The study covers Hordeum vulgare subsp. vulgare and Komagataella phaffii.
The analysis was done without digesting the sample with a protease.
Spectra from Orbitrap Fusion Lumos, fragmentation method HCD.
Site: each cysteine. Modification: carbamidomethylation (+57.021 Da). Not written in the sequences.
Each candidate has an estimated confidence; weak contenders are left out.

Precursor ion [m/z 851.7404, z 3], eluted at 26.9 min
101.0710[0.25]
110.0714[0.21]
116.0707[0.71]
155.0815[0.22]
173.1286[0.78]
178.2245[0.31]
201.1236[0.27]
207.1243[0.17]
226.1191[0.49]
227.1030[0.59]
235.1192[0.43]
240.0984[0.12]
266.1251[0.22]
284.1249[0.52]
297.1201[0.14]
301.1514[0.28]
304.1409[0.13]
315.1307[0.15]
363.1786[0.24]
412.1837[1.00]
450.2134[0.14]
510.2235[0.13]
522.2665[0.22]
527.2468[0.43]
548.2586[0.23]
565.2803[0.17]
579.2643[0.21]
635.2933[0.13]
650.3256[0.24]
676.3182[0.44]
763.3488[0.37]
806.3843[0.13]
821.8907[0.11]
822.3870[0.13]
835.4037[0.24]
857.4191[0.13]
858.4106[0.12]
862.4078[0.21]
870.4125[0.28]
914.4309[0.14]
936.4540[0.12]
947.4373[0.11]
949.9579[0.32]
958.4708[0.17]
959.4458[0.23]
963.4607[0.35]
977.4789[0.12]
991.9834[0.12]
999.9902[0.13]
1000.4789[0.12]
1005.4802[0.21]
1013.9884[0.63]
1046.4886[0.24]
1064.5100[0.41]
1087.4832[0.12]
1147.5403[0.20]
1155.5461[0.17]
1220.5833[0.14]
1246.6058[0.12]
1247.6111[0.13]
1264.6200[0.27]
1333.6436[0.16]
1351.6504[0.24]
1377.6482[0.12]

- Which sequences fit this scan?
  - TVSPHQGQQTTVSPHQGQQPGEQP (prob. 99%)

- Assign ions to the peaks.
  immonium Q at 101.07 | immonium H at 110.07 | y1 at 116.07 | int PG at 155.08 | a2 at 173.13 | b2 at 201.12 | int PH-CO at 207.12 | y2-H2O at 226.12 | y2-NH3 at 227.10 | int PH at 235.12 | int HQ at 266.13 | int PGE at 284.12 | int GEQ-H2O at 297.12 | int GEQ at 315.13 | int PHQ at 363.18 | y4-H2O at 412.18 | y5-NH3 at 510.22 | b5 at 522.27 | y5 at 527.25 | int PHQGQ at 548.26 | b6 at 650.33 | int PHQGQQ at 676.32 | b8 at 835.40 | b16++ at 857.42 | b18++ at 949.96 | b9 at 963.46 | b19-NH3++ at 1005.48 | b19++ at 1013.99 | b10 at 1064.51 | y10-H2O at 1087.48 | b11-H2O at 1147.54 | b22++ at 1155.55 | b12-H2O at 1246.61 | b12-NH3 at 1247.61 | b12 at 1264.62 | b13-H2O at 1333.64 | b13 at 1351.65